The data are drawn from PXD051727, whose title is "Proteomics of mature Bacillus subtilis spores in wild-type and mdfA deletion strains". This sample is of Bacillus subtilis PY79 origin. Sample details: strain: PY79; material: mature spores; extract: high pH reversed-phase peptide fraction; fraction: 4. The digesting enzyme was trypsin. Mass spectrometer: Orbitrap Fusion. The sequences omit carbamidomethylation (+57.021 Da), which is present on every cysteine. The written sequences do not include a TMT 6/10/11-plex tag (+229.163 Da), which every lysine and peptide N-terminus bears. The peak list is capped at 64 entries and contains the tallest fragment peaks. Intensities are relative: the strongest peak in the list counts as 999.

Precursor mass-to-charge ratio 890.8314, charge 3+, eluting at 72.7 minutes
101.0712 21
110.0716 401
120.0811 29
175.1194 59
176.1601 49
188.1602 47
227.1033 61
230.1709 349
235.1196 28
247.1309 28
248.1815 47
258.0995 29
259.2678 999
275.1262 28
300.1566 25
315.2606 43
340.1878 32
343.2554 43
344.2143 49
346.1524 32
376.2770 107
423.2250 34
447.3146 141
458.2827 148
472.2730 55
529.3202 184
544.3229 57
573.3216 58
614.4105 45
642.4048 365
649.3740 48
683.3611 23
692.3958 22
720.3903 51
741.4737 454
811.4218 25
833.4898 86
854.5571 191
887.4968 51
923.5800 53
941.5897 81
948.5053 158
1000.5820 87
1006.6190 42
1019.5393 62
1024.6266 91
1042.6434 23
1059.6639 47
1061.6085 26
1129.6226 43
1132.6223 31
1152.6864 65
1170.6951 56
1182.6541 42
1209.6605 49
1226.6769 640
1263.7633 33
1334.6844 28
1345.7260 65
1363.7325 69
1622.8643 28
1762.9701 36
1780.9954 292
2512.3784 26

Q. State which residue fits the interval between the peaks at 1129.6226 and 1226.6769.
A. Peak-to-peak difference 97.0543; matches proline (P), residue mass 97.0528.

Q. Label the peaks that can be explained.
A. Q immonium = 101.07, H immonium = 110.07, y(1) = 175.12, PE internal = 227.10, cleaved tag = 230.17, HP internal = 235.12, HH-CO internal = 247.13, HH internal = 275.13, DAI internal = 300.16, a(1) = 315.26, PEI internal = 340.19, b(1) = 343.26, b(2) = 458.28, b(3) = 529.32, y(4) = 544.32, a(4) = 614.41, b(4) = 642.40, PEITLE internal = 683.36, b(5) = 741.47, b(6) = 854.56, y(7) = 887.50, b(7)-H2O = 923.58, b(7) = 941.59, y(8) = 1000.58, b(8)-H2O = 1024.63, b(8) = 1042.64, y(9) = 1129.62, b(9)-H2O = 1152.69, b(9) = 1170.70, y(10)-NH3 = 1209.66, y(10) = 1226.68, y(11)-H2O = 1345.73, y(11) = 1363.73

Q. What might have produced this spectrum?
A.
* IDAIVISTQHHPEITLEQIQR, probability 0.99